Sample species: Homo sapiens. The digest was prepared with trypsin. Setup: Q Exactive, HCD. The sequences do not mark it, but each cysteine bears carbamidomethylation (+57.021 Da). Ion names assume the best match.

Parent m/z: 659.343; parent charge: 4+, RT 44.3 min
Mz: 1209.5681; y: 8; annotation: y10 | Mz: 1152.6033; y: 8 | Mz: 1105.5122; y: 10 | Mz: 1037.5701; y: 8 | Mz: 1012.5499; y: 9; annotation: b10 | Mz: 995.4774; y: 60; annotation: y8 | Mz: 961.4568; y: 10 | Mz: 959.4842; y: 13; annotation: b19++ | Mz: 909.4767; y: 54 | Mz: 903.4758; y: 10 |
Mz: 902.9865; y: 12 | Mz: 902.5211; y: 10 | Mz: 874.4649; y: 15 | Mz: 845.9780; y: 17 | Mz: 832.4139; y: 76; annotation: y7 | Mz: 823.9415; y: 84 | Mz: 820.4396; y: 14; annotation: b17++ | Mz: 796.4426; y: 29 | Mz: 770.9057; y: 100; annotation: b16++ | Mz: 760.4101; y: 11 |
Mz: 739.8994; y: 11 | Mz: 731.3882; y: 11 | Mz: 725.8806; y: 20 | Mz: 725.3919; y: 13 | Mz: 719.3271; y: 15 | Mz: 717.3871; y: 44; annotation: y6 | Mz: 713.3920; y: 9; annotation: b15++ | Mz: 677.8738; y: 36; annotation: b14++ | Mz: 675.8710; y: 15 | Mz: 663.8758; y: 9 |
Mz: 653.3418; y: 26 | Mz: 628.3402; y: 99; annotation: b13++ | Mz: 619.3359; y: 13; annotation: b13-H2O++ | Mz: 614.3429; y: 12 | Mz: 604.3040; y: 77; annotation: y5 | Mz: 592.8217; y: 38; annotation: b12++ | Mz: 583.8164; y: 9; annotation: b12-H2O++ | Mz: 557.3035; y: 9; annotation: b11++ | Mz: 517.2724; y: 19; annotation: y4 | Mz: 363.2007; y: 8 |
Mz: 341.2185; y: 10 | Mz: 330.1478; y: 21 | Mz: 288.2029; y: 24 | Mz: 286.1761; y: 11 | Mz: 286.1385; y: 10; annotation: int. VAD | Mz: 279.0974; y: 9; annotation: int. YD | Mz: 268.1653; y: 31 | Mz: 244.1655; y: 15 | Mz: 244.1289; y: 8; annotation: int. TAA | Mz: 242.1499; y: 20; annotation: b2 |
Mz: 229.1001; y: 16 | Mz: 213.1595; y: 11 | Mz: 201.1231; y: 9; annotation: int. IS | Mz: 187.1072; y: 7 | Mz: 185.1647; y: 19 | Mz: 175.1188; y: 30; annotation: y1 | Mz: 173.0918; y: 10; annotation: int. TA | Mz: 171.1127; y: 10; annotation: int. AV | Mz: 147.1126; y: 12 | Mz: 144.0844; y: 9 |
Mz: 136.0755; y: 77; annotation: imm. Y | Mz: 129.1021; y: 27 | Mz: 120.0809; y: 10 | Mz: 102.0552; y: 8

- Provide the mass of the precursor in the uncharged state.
  With 1.00728 as the proton mass, (m/z − 1.00728) × 4 = 2633.343 Da.

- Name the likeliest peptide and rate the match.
  #1 LQKRGTGGVDTAAVADVYDISNIDR 0.99

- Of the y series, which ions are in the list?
  y1, y4, y5, y6, y7, y8 and y10.